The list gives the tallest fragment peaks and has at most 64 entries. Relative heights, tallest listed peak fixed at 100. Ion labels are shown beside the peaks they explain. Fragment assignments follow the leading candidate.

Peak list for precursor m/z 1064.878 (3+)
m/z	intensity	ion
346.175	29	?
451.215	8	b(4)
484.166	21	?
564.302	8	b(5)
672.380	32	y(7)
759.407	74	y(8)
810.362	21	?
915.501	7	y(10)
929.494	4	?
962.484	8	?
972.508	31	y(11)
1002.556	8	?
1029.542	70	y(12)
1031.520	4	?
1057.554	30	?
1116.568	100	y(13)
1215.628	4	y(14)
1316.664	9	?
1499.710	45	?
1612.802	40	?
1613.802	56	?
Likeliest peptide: [Gln->pyro-Glu]-QPLELTESTEKFDIYVTVSGGGVSGQAGAIR (prob. 0.90)
Molecular formula: C140H222N36O49; Stretches of unproven order: Q1-E4, T6-T17, G22-V23, G25-R31

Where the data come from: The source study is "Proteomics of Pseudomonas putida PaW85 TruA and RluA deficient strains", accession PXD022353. This sample is of Pseudomonas putida KT2440 origin. Peptides were produced with trypsin as the protease. Instrument of acquisition: LTQ Orbitrap XL.